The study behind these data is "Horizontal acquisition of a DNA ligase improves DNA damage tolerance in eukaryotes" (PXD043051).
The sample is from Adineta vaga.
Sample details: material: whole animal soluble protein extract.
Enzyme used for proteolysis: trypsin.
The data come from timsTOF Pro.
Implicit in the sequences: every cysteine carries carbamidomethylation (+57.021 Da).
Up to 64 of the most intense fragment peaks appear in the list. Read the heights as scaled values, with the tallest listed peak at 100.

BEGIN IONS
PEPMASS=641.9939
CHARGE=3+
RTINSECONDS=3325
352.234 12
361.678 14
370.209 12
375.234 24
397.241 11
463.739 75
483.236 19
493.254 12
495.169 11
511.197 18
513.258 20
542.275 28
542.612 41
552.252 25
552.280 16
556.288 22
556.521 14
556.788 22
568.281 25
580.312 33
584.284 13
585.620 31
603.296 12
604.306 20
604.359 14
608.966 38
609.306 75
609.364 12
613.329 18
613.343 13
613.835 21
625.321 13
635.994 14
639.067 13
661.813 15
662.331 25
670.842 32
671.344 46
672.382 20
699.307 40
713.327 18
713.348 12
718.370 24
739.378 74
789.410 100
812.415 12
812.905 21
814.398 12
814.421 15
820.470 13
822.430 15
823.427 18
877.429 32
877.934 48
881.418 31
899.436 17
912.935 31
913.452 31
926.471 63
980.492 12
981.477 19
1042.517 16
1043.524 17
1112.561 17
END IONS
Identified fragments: y3 at 375.23; y6 at 718.37; y7 at 789.41; y8 at 926.47; y8^2+ at 463.74; y10 at 1112.56; y10^2+ at 556.79; y11^2+ at 613.33; y12^2+ at 670.84; y13^2+ at 739.38; y14^2+ at 812.91; y14^3+ at 542.28; y15^2+ at 877.43; y16^2+ at 912.94; y16^3+ at 608.97; b5 at 584.28; b6 at 699.31; b8 at 899.44; b10^2+ at 568.28; y12-NH3^2+ at 662.33; b8-H2O at 881.42; b9-H2O at 980.49; a5 at 556.29; precursor-H2O^3+ at 635.99; y14^3+ 13C at 542.61; y16^3+ 13C at 609.31; y11^2+ 13C at 613.84; y12^2+ 13C at 671.34; y15^2+ 13C at 877.93
Plausible peptides:
1. VAEFHDISVHADLDSLR, probability 0.99
PTMs: none; Molecular formula: C84H130N24O28; Error: +5.8 ppm; Explained intensity: 64%; From protein: Urease (XAT740_LOCUS17372, A0A814MW02); Location: 510-526